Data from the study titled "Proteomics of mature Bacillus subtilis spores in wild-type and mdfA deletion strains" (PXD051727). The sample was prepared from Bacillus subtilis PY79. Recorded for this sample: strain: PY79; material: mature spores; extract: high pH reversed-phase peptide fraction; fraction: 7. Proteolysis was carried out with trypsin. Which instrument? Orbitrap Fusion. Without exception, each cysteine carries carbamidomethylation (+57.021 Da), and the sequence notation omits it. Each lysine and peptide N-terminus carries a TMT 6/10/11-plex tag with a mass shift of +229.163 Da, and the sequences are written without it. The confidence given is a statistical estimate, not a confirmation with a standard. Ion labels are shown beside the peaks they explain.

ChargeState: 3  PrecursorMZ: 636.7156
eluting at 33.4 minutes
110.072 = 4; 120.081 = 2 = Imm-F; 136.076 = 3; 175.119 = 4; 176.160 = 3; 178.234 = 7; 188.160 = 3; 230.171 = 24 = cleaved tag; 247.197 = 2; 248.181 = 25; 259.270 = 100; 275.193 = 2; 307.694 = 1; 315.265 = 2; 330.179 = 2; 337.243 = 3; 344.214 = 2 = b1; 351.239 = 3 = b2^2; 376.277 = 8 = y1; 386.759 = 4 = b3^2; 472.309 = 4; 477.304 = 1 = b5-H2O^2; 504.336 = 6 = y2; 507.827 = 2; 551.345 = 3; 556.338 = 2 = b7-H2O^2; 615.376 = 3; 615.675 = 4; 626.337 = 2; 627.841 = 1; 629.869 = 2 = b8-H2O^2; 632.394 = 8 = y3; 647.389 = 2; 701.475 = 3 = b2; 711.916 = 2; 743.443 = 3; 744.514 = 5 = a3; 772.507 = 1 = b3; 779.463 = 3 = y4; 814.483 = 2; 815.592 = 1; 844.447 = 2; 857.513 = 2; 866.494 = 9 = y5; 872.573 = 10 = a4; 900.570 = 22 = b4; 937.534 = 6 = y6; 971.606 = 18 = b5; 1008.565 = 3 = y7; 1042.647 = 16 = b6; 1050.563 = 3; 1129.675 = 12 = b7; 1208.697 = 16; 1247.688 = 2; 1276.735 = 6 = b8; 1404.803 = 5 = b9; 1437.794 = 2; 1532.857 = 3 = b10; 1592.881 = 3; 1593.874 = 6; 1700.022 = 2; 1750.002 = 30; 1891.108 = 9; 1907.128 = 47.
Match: NKAQAASFQQK
P(correct): 0.99
PTMs: only the fixed ones
Elemental formula: C76[13C]12H145N20[15N]3O23
Precursor error: +2.7 ppm
Share of listed intensity explained: 37%
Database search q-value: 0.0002
From protein: Uroporphyrinogen-III synthase (hemD, P21248)
Residues: 17-27
Protein's organism: Bacillus subtilis
Neutral mass: 1907.125 Da
Stretches of unproven order: none